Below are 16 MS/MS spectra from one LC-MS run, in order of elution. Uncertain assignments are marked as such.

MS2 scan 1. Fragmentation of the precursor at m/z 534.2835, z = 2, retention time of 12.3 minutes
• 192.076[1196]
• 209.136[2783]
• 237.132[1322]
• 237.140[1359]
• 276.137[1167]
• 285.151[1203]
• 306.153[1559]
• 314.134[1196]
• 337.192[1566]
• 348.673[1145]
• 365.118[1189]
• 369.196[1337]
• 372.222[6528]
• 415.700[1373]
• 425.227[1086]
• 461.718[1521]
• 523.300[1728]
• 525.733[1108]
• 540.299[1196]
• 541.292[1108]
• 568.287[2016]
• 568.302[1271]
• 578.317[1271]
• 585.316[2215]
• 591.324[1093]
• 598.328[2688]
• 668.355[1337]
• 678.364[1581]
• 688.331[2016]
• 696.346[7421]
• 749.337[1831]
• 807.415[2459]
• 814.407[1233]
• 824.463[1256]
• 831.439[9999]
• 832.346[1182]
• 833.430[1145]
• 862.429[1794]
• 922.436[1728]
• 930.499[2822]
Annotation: 209.136 a2; 237.132 b2; 306.153 b3-H2O; 348.673 b6 2+; 372.222 y3; 568.287 b5; 696.346 b6; 814.407 y7-NH3; 831.439 y7; 930.499 y8
Top hit: HVSMLQPQK
Confidence: 98%
Modified residues: none | Explained intensity: 45% | Backbone bonds with an ion: 4 of 8 | Taxon: Homo sapiens | Measured neutral mass: 1066.552 Da

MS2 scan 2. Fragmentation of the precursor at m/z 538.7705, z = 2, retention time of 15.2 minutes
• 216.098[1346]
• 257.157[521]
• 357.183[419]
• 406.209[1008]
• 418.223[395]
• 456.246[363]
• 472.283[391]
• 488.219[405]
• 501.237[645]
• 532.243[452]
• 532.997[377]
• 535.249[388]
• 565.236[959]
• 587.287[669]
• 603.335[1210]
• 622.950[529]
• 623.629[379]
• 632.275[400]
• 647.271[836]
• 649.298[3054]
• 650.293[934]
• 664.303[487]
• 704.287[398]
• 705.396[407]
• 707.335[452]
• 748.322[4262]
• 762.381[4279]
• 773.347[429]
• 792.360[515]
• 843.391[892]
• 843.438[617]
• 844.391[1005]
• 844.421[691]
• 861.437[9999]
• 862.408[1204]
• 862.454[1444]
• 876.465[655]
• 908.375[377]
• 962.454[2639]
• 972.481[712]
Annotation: 216.098 b2; 257.157 y2-H2O; 406.209 y3; 456.246 int(VINE); 488.219 int(INEM); 535.249 y4; 632.275 y5-NH3; 649.298 y5; 762.381 y6; 843.438 y7-H2O; 844.421 y7-NH3; 861.437 y7; 972.481 y8-NH3
Top hit: SQVINEMQK
Confidence: 99%
Modified residues: none | Explained intensity: 50% | Backbone bonds with an ion: 5 of 8 | Taxon: Homo sapiens | Measured neutral mass: 1075.526 Da

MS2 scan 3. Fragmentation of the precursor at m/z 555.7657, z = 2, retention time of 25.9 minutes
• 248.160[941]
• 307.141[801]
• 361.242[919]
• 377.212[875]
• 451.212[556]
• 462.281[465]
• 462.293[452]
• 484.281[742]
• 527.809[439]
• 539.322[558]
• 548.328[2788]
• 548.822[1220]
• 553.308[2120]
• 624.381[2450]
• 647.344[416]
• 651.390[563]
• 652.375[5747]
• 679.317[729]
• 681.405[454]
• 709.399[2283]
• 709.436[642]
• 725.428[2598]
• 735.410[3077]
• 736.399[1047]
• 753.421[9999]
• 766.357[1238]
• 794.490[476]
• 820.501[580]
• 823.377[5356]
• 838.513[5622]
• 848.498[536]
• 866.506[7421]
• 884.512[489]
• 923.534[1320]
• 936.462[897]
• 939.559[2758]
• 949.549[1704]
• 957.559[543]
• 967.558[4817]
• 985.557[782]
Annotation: 307.141 y2; 679.317 y5; 766.357 y6; 823.377 y7; 936.462 y8
Top hit: SSLGSQMLC[Carbamidomethyl]K
Confidence: 90%
Modified residues: carbamidomethylation on C9 | Explained intensity: 12% | Backbone bonds with an ion: 5 of 9 | Taxon: Homo sapiens | Measured neutral mass: 1109.517 Da

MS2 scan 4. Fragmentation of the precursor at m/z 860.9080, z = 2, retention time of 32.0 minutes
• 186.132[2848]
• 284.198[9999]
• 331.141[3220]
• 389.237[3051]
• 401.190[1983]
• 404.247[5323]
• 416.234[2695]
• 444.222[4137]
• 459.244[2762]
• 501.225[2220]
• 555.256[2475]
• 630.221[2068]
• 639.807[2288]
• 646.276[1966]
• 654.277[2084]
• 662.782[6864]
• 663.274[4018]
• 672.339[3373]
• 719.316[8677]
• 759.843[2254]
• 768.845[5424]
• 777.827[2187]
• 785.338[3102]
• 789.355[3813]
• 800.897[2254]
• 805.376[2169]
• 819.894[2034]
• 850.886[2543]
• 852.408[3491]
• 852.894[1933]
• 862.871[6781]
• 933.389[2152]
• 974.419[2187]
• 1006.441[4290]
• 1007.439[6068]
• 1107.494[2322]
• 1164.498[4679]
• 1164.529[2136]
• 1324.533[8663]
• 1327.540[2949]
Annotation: 284.198 b3; 331.141 int(IC[Carbamidomethyl]G); 404.247 y4; 662.782 y12 2+; 672.339 y6; 719.316 y13 2+; 759.843 y14-H2O 2+; 768.845 y14 2+; 852.408 p-NH3 2+; 1006.441 y9; 1107.494 y10; 1164.529 y11; 1324.533 y12
Top hit: LAVIC[Carbamidomethyl]GTSSC[Carbamidomethyl]HMGISK
Confidence: 99%
Modified residues: carbamidomethylation on C5 and carbamidomethylation on C10 | Explained intensity: 45% | Backbone bonds with an ion: 8 of 15 | Taxon: Homo sapiens | Measured neutral mass: 1719.801 Da

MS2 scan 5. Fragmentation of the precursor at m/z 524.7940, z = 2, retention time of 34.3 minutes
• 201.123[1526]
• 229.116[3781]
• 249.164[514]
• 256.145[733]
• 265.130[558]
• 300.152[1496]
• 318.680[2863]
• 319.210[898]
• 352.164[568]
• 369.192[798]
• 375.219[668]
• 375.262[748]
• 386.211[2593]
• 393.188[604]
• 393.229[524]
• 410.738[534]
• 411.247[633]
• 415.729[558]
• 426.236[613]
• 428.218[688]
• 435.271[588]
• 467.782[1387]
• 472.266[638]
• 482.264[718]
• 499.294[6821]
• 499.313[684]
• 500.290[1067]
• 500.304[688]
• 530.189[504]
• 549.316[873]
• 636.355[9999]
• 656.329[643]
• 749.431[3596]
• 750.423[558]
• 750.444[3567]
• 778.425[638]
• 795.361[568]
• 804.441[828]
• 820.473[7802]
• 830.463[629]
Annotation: 201.123 a2; 229.116 b2; 300.152 b3; 318.680 y5 2+; 375.219 y6 2+; 386.211 y3; 410.738 y7 2+; 435.271 int(IALH); 482.264 y4-NH3; 499.294 y4; 636.355 y5; 749.431 y6; 820.473 y7
Top hit: DIALHINPR
Confidence: 65%
Lower-ranked matches: DIALHLNPR - 35%
Mass alone cannot separate the I and L versions.
Measured neutral mass: 1047.573 Da

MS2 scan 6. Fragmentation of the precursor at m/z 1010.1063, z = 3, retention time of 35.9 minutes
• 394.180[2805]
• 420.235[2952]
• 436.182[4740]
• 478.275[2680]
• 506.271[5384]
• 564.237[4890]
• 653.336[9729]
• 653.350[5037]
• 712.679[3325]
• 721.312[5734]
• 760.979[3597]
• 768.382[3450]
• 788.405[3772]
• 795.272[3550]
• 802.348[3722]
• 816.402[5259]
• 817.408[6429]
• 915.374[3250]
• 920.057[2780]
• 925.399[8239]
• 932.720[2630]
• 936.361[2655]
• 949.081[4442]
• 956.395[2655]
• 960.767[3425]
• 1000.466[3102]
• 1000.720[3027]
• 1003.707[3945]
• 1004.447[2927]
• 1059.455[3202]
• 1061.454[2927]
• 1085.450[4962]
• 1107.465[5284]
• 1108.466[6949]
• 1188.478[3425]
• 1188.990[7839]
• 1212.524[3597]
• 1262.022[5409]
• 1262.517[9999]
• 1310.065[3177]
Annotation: 436.182 y3; 478.275 a5; 506.271 b5; 564.237 y4; 653.336 b6; 788.405 a7; 802.348 y6; 816.402 b7; 956.395 y16-H2O 2+; 1004.447 p-NH3 3+; 1061.454 y8; 1188.478 y20 2+; 1188.990 y20 2+ 13C; 1262.022 y21 2+; 1262.517 y21 2+ 13C; 1310.065 y22-NH3 2+
Top hit: SPAHLFYPGETWSDAGNHC[Carbamidomethyl]VTHQC[Carbamidomethyl]EK
Confidence: 90%
Modified residues: carbamidomethylation on C19 and carbamidomethylation on C24 | Explained intensity: 44% | Backbone bonds with an ion: 7 of 25 | Taxon: Homo sapiens | Measured neutral mass: 3027.297 Da

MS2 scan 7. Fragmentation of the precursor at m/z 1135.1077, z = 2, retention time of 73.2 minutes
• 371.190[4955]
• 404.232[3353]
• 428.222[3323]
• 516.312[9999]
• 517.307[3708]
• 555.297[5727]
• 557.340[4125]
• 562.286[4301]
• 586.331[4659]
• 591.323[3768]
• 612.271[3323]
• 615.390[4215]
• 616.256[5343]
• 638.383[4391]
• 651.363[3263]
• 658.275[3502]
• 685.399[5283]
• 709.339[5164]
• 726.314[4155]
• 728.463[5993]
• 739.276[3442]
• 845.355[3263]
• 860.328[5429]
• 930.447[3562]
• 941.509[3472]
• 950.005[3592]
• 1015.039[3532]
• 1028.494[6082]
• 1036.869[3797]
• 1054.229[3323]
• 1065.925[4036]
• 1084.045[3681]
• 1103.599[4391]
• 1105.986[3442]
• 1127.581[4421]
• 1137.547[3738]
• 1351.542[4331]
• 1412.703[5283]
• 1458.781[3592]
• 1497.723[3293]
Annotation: 371.190 b3; 516.312 y4; 591.323 y10-NH3 2+; 728.463 y6; 950.005 y17 2+
Top hit: LQELSIQGDSENQVLVLVER
Confidence: 60%
Measured neutral mass: 2268.201 Da

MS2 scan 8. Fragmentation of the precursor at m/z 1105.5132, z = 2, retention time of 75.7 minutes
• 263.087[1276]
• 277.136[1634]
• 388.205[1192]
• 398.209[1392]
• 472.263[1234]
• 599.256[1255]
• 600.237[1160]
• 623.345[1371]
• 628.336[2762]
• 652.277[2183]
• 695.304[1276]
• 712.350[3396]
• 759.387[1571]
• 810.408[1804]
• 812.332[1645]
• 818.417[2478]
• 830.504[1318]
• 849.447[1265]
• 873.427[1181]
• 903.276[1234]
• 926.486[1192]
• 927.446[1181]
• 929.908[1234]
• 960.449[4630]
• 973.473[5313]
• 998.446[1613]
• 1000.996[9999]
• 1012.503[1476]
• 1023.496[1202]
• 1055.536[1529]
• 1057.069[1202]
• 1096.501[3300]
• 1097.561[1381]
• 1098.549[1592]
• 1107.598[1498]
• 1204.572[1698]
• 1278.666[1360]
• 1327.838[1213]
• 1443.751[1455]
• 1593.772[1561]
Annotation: 599.256 b5-H2O; 600.237 b5-NH3; 652.277 y5; 712.350 b6-H2O; 960.449 b8; 1055.536 b9-H2O; 1096.501 p-H2O 2+; 1593.772 y13
Top hit: C[Carbamidomethyl]VQQTIETIEENIGWM[Oxidation]DK
Confidence: 60%
Measured neutral mass: 2209.012 Da

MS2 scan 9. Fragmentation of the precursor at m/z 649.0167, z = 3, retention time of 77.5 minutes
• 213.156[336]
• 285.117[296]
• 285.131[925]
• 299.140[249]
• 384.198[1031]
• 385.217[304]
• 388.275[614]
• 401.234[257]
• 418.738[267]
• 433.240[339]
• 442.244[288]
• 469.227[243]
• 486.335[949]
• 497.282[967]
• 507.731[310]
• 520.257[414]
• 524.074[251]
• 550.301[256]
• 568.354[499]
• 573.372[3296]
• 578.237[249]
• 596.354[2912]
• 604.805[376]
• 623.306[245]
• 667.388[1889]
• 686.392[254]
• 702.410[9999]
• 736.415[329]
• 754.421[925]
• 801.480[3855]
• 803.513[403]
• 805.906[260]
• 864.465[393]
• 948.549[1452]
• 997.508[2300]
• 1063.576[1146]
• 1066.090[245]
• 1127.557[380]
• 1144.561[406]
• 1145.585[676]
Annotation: 285.131 b2; 384.198 b3; 433.240 b8-NH3 2+; 486.335 y4; 497.282 b4; 568.354 a5; 573.372 y5; 596.354 b5; 667.388 b6; 702.410 y6; 736.415 b7-H2O; 754.421 b7; 801.480 y7; 864.465 b8-H2O; 948.549 y8; 997.508 b9; 1063.576 y9; 1127.557 b10-NH3; 1144.561 b10
Top hit: FHVLVASQDFVESVLVR
Confidence: 99%
Modified residues: none | Explained intensity: 83% | Backbone bonds with an ion: 12 of 16 | Taxon: Homo sapiens | Measured neutral mass: 1944.028 Da

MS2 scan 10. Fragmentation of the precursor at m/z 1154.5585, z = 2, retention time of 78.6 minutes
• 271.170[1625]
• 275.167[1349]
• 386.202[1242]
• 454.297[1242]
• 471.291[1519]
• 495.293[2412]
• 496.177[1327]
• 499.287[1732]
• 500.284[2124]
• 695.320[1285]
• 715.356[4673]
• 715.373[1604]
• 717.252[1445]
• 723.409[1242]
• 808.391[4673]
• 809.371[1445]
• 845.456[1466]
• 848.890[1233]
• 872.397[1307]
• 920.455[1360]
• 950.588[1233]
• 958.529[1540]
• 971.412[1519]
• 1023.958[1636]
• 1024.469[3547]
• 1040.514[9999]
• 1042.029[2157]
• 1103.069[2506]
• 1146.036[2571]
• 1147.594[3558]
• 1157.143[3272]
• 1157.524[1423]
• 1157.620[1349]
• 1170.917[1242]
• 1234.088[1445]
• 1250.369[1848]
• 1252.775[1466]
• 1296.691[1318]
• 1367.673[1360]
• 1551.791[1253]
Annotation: 386.202 b4; 471.291 a5; 499.287 b5; 715.356 b7; 920.455 y8; 1146.036 p-NH3 2+
Top hit: ISANIDTPEGGFDAIMQAAVC[Carbamidomethyl]K
Confidence: 60%
Measured neutral mass: 2307.102 Da

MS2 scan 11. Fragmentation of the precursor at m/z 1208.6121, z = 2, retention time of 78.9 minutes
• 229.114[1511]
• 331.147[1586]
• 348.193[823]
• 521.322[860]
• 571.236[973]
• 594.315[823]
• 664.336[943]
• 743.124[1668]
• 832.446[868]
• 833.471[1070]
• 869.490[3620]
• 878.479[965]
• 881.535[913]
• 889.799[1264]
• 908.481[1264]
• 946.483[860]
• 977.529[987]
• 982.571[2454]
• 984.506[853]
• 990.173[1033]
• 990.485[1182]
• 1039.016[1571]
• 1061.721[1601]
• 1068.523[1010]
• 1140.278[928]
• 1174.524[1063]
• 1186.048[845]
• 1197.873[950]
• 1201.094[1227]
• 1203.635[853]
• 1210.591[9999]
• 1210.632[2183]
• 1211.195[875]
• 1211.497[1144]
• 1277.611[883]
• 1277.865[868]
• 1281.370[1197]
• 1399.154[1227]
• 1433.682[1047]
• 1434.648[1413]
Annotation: 229.114 b2
Top hit: IDIMEKDTISYTELDFELIK
Confidence: 50%
Measured neutral mass: 2415.210 Da

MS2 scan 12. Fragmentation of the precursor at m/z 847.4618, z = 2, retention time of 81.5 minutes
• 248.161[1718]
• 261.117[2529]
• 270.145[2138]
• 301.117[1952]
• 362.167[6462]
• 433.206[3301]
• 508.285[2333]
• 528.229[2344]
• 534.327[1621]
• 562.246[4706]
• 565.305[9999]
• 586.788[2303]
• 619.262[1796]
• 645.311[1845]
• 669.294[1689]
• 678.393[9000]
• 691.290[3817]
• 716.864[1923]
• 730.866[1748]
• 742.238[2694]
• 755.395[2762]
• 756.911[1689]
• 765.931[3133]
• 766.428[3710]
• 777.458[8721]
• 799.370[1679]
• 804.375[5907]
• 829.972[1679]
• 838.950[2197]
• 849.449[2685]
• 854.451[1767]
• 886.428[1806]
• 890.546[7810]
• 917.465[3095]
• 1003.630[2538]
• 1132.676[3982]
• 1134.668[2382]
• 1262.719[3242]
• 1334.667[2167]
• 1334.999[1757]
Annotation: 270.145 int(PTA); 362.167 b3; 433.206 b4; 508.285 y4; 528.229 int(PTAEE); 562.246 b5; 565.305 y5; 678.393 y6; 691.290 b6; 756.911 y14-H2O 2+; 765.931 y14 2+; 766.428 y14 2+ 13C; 777.458 y7; 804.375 b7; 838.950 p-NH3 2+; 890.546 y8; 917.465 b8; 1003.630 y9; 1132.676 y10
Top hit: YPTAEEILVLGGYLR
Confidence: 99%
Modified residues: none | Explained intensity: 67% | Backbone bonds with an ion: 10 of 14 | Taxon: Homo sapiens | Measured neutral mass: 1692.909 Da

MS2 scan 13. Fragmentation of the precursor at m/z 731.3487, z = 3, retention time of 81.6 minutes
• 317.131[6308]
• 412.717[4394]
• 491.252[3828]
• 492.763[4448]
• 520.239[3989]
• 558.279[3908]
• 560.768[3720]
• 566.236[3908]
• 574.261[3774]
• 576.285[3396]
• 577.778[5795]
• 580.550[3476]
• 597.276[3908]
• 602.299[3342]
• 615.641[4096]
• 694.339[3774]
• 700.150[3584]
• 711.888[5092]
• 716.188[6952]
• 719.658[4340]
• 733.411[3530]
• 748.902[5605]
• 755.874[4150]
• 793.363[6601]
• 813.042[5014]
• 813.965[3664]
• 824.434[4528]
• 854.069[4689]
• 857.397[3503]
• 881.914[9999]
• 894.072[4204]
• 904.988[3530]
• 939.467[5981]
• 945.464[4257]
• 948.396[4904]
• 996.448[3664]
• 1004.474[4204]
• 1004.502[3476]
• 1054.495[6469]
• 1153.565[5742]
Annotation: 317.131 b3; 412.717 y7 2+; 824.434 y7; 881.914 y15 2+; 939.467 y8; 1054.495 y9; 1153.565 y10
Top hit: NAMLDFVFTVDDPVAWHSK
Confidence: 90%
Modified residues: none | Explained intensity: 24% | Backbone bonds with an ion: 6 of 18 | Taxon: Homo sapiens | Measured neutral mass: 2191.024 Da

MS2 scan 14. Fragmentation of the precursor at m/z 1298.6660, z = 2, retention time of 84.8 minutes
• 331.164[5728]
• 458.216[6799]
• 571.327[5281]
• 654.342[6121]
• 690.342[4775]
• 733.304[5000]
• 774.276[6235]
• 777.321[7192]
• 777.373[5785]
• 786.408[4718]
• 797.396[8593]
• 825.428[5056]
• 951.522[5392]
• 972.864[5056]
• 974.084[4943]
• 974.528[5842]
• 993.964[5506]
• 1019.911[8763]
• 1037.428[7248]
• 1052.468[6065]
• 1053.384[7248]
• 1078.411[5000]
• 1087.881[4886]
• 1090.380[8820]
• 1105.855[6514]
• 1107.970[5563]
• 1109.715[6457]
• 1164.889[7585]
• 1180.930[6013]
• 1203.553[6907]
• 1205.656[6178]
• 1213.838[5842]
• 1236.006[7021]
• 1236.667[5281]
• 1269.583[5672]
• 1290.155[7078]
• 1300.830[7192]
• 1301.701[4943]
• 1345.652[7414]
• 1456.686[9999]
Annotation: 1290.155 p-NH3 2+
Top hit: EM[Oxidation]RALVETHLRQIC[Carbamidomethyl]GLEQQLR
Confidence: 30%
Lower-ranked matches: EPILESGAVELLC[Carbamidomethyl]GLTQSENPALR - 25%
Different peptides fit this precursor.
Measured neutral mass: 2595.317 Da

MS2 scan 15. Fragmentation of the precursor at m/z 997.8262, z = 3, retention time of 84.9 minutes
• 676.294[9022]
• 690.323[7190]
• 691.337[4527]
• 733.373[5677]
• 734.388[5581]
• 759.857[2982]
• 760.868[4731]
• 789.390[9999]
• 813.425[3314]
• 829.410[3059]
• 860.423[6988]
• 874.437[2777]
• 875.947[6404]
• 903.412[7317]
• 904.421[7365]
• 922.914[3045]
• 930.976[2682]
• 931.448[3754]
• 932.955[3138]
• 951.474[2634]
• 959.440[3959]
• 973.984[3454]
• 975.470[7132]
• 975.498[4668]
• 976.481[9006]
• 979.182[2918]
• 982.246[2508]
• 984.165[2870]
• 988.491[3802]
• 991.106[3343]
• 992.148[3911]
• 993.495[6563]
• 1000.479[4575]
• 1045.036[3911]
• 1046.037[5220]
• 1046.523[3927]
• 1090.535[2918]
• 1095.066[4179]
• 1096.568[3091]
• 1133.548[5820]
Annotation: 676.294 y5; 874.437 b16 2+; 903.412 y7; 904.421 y7 13C; 988.491 b18 2+; 992.148 p-NH3 3+; 1045.036 b19 2+; 1090.535 y18 2+; 1133.548 b11
Top hit: APVTDTNIPSHLEQMLDILVQEENER
Confidence: 60%
Measured neutral mass: 2990.457 Da

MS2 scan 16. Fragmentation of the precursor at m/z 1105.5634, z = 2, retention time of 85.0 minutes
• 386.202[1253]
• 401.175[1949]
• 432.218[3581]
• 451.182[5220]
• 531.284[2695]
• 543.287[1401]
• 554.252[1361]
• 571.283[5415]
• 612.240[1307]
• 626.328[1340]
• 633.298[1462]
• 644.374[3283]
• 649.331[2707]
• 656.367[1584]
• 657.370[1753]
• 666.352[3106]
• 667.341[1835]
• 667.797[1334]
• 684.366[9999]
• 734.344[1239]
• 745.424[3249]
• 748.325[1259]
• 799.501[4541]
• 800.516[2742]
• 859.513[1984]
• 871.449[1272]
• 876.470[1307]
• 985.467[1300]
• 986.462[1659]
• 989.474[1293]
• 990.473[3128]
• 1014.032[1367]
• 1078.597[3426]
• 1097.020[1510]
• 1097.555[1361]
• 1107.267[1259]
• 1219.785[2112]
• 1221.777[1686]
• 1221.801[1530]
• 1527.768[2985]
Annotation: 386.202 int(SQGL); 401.175 b4; 432.218 y3; 531.284 y4; 543.287 a6; 554.252 b6-NH3; 571.283 b6; 644.374 y5; 656.367 a7; 666.352 b7-H2O; 667.341 b7-NH3; 684.366 b7; 745.424 y6; 985.467 b9; 1078.597 y9
Top hit: GQSQGLIWDFGYLTLVEQR
Confidence: 99%
Modified residues: none | Explained intensity: 48% | Backbone bonds with an ion: 9 of 18 | Taxon: Homo sapiens | Measured neutral mass: 2209.112 Da

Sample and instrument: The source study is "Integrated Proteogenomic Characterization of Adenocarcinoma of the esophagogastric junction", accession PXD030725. Source species: Homo sapiens. Sample details: material: esophagogastric junction tissue. enzyme=trypsin. Spectra from autoflex.